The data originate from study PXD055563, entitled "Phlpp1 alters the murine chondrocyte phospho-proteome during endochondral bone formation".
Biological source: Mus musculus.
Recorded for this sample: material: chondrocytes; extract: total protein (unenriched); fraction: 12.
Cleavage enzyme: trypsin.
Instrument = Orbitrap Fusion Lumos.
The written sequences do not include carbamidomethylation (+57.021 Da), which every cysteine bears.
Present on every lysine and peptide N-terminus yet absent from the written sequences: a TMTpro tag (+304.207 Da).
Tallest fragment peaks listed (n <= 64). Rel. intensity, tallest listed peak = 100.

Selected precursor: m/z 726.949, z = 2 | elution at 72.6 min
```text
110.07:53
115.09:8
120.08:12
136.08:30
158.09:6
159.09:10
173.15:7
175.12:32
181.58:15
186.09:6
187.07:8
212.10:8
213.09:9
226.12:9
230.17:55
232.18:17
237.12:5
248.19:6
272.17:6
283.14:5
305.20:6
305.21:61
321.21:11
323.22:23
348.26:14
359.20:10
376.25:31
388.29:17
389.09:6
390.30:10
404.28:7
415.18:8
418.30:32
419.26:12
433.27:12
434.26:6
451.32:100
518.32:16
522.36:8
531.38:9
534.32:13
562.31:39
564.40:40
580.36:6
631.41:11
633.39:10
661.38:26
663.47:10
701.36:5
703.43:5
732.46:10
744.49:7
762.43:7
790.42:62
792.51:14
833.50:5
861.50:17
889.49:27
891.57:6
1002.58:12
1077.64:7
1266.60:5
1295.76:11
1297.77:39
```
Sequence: AGEVEVLK (prob. 99%)
Mods: only the fixed ones
Formula: C53[13C]14H115N11[15N]4O19
Monoisotopic mass: 1451.8845 Da
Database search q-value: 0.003
From protein: tRNA endonuclease ANKZF1 (Ankzf1, Q80UU1)
Location: 526-533
Neutral mass: 1451.883 Da
Residues the ladder does not order: none
Fragment matches:
- 305.21: tag ion
- 348.26: a1
- 376.25: b1
- 415.18: int(GEVE)
- 433.27: b2
- 451.32: y1
- 534.32: a3
- 562.31: b3
- 564.40: y2
- 633.39: a4
- 661.38: b4
- 663.47: y3
- 762.43: a5
- 790.42: b5
- 792.51: y4
- 861.50: a6
- 889.49: b6
- 891.57: y5
- 1002.58: b7
- 1077.64: y7